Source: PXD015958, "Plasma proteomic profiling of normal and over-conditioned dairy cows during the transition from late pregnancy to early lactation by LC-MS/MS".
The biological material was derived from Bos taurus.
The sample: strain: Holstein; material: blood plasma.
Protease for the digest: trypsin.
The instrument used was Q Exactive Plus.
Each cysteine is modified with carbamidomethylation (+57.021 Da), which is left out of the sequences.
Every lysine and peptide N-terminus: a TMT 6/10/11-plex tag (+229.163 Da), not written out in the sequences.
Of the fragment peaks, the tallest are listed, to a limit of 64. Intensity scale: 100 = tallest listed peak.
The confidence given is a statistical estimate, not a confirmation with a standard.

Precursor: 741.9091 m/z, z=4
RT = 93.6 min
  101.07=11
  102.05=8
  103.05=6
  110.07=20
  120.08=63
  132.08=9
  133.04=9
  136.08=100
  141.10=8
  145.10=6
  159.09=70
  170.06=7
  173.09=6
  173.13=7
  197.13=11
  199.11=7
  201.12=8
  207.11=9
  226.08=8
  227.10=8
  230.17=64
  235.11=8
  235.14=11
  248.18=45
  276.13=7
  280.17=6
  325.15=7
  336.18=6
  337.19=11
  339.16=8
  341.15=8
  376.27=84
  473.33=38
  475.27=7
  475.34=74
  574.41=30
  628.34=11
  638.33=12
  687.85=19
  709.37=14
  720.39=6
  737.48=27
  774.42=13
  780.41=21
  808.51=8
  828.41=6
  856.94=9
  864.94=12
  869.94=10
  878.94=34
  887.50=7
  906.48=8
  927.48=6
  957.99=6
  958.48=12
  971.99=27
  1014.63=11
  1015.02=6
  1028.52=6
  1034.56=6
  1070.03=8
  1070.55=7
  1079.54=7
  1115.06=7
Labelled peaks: 101.07 is imm. Q; 120.08 is imm. F; 136.08 is imm. Y; 145.10 is int. TA-CO; 159.09 is imm. W; 173.09 is int. TA; 207.11 is int. AY-CO; 230.17 is intact tag; 235.11 is int. AY; 276.13 is int. FQ; 376.27 is y1; 475.27 is b3; 475.34 is y2; 574.41 is y3; 638.33 is b4; 687.85 is b10 2+; 709.37 is b5; 737.48 is y4; 780.41 is b6; 808.51 is y5; 828.41 is b13 2+; 869.94 is b14-H2O 2+; 878.94 is b14 2+; 927.48 is b7; 971.99 is b15 2+; 1028.52 is b16 2+; 1070.03 is b17-H2O 2+; 1070.55 is b17-NH3 2+
Peptide candidates:
1) SSAYAAFQYRPPSTWLTAYVVK (confident)
Mods: only the fixed ones
Formula: C135[13C]8H212N30[15N]2O36
Calculated monoisotopic mass: 2963.5951 Da
Intensity explained: 66%
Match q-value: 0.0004
Precursor neutral mass: 2963.607 Da